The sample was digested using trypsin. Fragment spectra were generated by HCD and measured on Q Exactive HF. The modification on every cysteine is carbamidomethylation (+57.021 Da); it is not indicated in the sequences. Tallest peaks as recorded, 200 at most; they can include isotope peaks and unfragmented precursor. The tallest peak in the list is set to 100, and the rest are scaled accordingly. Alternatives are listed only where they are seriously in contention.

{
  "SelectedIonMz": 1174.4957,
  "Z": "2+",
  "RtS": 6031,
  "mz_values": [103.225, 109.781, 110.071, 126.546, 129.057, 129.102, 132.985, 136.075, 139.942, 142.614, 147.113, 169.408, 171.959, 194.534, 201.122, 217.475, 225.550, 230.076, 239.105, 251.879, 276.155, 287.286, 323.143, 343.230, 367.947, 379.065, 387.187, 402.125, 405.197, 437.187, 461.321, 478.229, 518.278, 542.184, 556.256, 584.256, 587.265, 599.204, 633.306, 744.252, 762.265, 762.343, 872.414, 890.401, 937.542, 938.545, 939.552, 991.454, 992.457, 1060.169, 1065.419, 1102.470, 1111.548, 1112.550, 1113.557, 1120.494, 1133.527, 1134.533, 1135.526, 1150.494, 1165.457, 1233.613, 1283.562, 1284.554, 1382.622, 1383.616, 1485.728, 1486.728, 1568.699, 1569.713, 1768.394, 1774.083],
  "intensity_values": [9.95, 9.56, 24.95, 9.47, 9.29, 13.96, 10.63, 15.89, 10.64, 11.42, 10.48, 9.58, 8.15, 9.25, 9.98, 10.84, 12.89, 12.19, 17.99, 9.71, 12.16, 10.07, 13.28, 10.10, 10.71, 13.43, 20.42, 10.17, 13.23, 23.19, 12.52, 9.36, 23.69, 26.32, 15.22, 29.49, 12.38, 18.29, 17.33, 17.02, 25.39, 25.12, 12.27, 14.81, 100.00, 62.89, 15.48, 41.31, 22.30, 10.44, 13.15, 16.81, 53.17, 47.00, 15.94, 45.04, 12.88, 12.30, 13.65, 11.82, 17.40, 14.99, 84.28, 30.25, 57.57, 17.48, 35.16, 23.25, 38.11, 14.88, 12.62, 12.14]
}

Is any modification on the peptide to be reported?
None.

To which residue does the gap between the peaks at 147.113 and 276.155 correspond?
Delta = 129.042; match: glutamate (E) (residue mass 129.043).

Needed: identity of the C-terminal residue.
That is lysine (K).

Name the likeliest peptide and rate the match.
GDGGDGTGYWVYETQEDIEEK - 99%

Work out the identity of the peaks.
129.10 is y1-H2O, 136.08 is Y immonium, 147.11 is y1, 230.08 is b3, 276.16 is y2, 387.19 is y3-H2O, 402.13 is b5, 405.20 is y3, 518.28 is y4, 542.18 is b7-H2O, 599.20 is b8-H2O, 633.31 is y5, 762.27 is b9-H2O, 762.34 is y6, 890.40 is y7, 991.45 is y8, 992.46 is y8 isotope, 1065.42 is b11, 1102.47 is y9-H2O, 1120.49 is y9, 1283.56 is y10, 1382.62 is y11, 1383.62 is y11 isotope, 1568.70 is y12, 1569.71 is y12 isotope

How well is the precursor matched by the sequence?
m/z (calc) = 1174.4955; error = +0.2 ppm.